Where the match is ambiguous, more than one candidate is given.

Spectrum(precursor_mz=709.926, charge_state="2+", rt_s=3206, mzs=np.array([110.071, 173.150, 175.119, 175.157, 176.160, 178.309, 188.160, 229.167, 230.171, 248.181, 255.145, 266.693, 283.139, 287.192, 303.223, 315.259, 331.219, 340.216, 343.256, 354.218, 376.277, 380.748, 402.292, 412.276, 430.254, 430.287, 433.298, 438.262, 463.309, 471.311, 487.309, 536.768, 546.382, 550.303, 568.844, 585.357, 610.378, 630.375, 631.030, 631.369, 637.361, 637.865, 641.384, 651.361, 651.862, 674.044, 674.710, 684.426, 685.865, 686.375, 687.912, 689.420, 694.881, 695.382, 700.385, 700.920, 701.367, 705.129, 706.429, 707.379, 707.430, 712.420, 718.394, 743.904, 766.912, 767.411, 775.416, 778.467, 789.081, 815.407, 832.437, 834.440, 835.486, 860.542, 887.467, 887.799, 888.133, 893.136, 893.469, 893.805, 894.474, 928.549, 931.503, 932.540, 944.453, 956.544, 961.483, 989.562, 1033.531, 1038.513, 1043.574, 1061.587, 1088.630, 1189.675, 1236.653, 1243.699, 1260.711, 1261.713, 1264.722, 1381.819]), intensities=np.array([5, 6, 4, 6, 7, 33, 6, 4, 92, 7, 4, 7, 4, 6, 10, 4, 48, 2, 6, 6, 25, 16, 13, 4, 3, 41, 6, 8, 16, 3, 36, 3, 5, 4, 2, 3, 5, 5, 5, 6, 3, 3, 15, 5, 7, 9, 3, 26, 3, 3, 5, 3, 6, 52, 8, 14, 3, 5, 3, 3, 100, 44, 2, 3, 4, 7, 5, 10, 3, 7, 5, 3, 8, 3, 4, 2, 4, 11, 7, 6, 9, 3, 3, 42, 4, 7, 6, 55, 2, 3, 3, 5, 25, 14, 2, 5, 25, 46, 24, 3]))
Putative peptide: (tmt)-TVGPGAPFSK(tmt) 99%
Theoretical neutral mass: 1417.8335 Da
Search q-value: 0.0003
Precursor neutral mass: 1417.837 Da
Ions assigned: 230.171 is whole tag, 283.139 is int GPGA, 303.223 is a1, 331.219 is b1, 376.277 is y1, 402.292 is a2, 412.276 is b2-H2O, 430.287 is b2, 463.309 is y2, 487.309 is b3, 610.378 is y3, 641.384 is b5, 684.426 is a6, 689.420 is y4-H2O, 700.920 is p-H2O++, 707.430 is y4, 712.420 is b6, 778.467 is y5, 835.486 is y6, 928.549 is a8, 932.540 is y7, 956.544 is b8, 989.562 is y8, 1043.574 is b9, 1088.630 is y9

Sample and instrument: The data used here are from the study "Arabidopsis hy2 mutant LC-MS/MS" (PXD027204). Sample source (organism): Arabidopsis thaliana. Conditions of this sample: strain: Col-4; material: seedlings; genotype: wild type; medium: half-strength Murashige and Skoog, 1% sucrose, agar; fraction: 5. The proteins had been digested by trypsin. MS2 spectra: HCD, acquired on Orbitrap Fusion Lumos.